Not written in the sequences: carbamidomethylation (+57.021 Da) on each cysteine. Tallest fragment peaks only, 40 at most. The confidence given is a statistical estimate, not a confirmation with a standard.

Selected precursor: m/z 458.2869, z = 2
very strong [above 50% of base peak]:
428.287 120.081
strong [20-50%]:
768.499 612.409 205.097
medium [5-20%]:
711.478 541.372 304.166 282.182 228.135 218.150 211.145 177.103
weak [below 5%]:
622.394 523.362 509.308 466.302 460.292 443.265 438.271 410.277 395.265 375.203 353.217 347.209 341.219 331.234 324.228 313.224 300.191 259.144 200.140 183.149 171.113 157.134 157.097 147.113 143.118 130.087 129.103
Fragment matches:
- 147.113: y1
- 218.150: y2
- 331.234: y3
- 428.287: y4
- 541.372: y5
- 612.409: y6
- 711.478: y7
- 768.499: y8
- 205.097: b2
- 304.166: b3
- 375.203: b4
- 129.103: y1-H2O
- 130.087: y1-NH3
- 200.140: y2-H2O
- 313.224: y3-H2O
- 410.277: y4-H2O
- 177.103: a2
- 347.209: a4
- 143.118: internal VA-CO
- 157.097: internal GV
- 171.113: internal VA
- 183.149: internal IP-CO
- 211.145: internal IP
- 228.135: internal GVA
- 282.182: internal AIP
- 324.228: internal IPL
- 341.219: internal GVAI
- 395.265: internal AIPL
- 120.081: immonium F
Possible peptides:
1. FGVAIPLAK - 99%
Molecular formula: C45H74N10O10; Species: Trichoplusia ni

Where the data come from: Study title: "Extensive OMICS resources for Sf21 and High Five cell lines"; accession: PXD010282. Organisms in this study: Spodoptera frugiperda and Trichoplusia ni. Recorded for this sample: strain: High Five; material: cells; extract: tryptic peptides, high pH reversed-phase prefractionated; method: MaxQuant Andromeda peak list, HCD FTMS. Proteolysis: trypsin. The peak lists were processed by MaxQuant, which moves fragments of known charge to their 1+ m/z.